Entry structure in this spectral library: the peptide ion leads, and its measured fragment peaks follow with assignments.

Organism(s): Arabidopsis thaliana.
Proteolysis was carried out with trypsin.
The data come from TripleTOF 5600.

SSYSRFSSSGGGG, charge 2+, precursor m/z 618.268
112.050 66
115.048 27
133.059 27 y(2)+
136.068 36
152.054 45
166.077 18
175.066 18
185.120 18
187.067 18
223.105 27
245.072 36
276.114 18
286.118 18
288.041 18
306.055 34
320.125 18 b(3)-H2O+
340.126 18
349.176 18
364.131 18
421.169 54 y(6)+
513.230 27
519.254 27
581.273 81 b(5)+
591.810 36
600.265 27
728.336 63 b(6)+
787.383 27 a(7)+
803.365 27
815.366 81 b(7)+
898.408 90 y(10)+
902.413 64 b(8)+
961.434 54
986.419 27
989.395 36
1001.438 27
1046.446 100 b(10)+
1061.475 63 y(11)+
1075.475 36
1103.491 45 b(11)+
1217.507 21
ID confidence: very high, 99%

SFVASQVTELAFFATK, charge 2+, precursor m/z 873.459
207.117 21 a(2)+
235.109 37 b(2)+
248.167 16
312.190 14
319.200 17 y(3)+
334.176 31 b(3)+
386.201 24 VASQ internal
405.211 24 b(4)+
466.275 24 y(4)+
492.232 8
602.285 8 b(6)-H2O+
603.308 9
613.336 43 y(5)+
620.303 10 b(6)+
684.373 43 y(6)+
702.362 8
711.376 10
719.362 28 b(7)+
756.411 13 y(14)++
797.427 23
826.420 18
835.440 11
855.944 11
863.955 19
864.459 77 parent-H2O++
864.945 12 parent-NH3++
926.494 41 y(8)+
1027.543 100 y(9)+
1062.541 10 b(10)+
1126.611 69 y(10)+
1127.597 14
1133.594 14 b(11)+
1237.628 8 y(11)-NH3+
1254.671 26 y(11)+
1280.662 10 b(12)+
1324.682 10 y(12)-NH3+
1341.666 27
1341.735 31
1412.745 28 y(13)+
1427.729 12 b(13)+
ID confidence: very high, 99%

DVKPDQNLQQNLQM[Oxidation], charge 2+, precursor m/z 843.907
112.048 46
129.102 52
166.053 35 y(1)+
184.133 53
199.141 35
213.085 23
259.078 29
276.106 46
277.083 41 y(2)-NH3+
294.110 64 y(2)+
330.068 41
341.155 23
354.126 23
390.160 29
437.940 35
455.172 23
521.246 23 y(4)+
585.010 23
649.286 52 y(5)+
683.345 29 b(6)+
704.991 23
743.389 100
751.876 35
762.064 23
777.336 31
784.326 23
824.408 35
829.409 35
830.389 58
835.387 35 parent-NH3++
910.466 52 b(8)+
997.441 29
1038.506 47 b(9)+
1082.528 29
1122.522 41
1166.599 47 b(10)+
1198.538 35
1280.610 25 b(11)+
1344.612 87 y(11)+
1393.711 37 b(12)+
ID confidence: very high, 99%

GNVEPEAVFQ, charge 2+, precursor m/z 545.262
102.053 14 imm E
120.080 60 imm F
127.047 14
130.051 49 y(1)-NH3+
147.075 68 y(1)+
155.045 19 b(2)-NH3+
172.073 35 b(2)+
182.117 86
201.092 14
226.121 19
227.104 58
229.139 19
271.138 37 b(3)+
294.146 77 y(2)+
298.140 100 PEA internal
338.134 28
369.211 23
372.190 14
393.211 14 y(3)+
397.214 54
400.180 49 b(4)+
427.302 17
460.283 12
486.284 12
502.279 21
508.242 12
526.807 12
527.325 40
566.288 14
626.272 9 b(6)+
672.351 9
680.286 12 b(7)-NH3+
690.345 74 y(6)+
697.315 19 b(7)+
779.351 10 b(8)-NH3+
796.390 28 b(8)+
819.379 16 y(7)+
839.450 14
926.439 12 b(9)-NH3+
943.446 12 b(9)+
ID confidence: very high, 99%

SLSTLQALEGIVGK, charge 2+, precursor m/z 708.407
133.085 34
147.113 10 y(1)+
173.126 30 a(2)+
177.112 22
201.124 22 b(2)+
204.133 22 y(2)+
270.144 16 b(3)-H2O+
284.160 17
303.204 38 y(3)+
349.137 17
353.182 22
371.193 28 b(4)-H2O+
383.191 11
415.247 13
456.277 14 y(5)-NH3+
473.304 46 y(5)+
484.276 17 b(5)-H2O+
539.210 32
556.248 17
597.255 28
602.350 36 y(6)+
608.362 16 y(12)++
614.288 65
615.261 46
622.851 21
632.299 32
673.310 78
690.343 100
691.311 13
699.385 21
715.439 44 y(7)+
786.473 64 y(8)+
887.451 11
897.501 21 y(9)-NH3+
914.524 89 y(9)+
1027.619 36 y(10)+
1113.608 16 b(11)+
1128.670 28 y(11)+
1212.672 15 b(12)+
1215.707 55 y(12)+
ID confidence: very high, 99%

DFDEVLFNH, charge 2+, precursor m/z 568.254
110.072 11 imm H
120.081 17 imm F
130.064 4
133.085 11
156.075 19 y(1)+
175.088 9
177.110 3
217.092 18
233.163 3
235.107 100 a(2)+
236.069 3
245.077 30 DE internal
252.108 8 y(2)-H2O+
253.094 14 y(2)-NH3+
263.101 28 b(2)+
270.119 22 y(2)+
331.172 3
344.145 16 DEV internal
360.114 7 b(3)-H2O+
375.201 5 LFN internal
378.130 23 b(3)+
382.151 4
399.176 4 y(3)-H2O+
400.160 10 y(3)-NH3+
417.189 23 y(3)+
420.142 3
457.232 4 DEVL internal
507.172 16 b(4)+
513.244 5 y(4)-NH3+
530.274 44 y(4)+
606.240 13 b(5)+
629.338 29 y(5)+
719.323 5 b(6)+
740.374 5 y(6)-H2O+
758.386 19 y(6)+
855.395 4 y(7)-H2O+
856.386 5 y(7)-NH3+
873.410 55 y(7)+
1045.604 8
1090.657 19
ID confidence: very high, 99%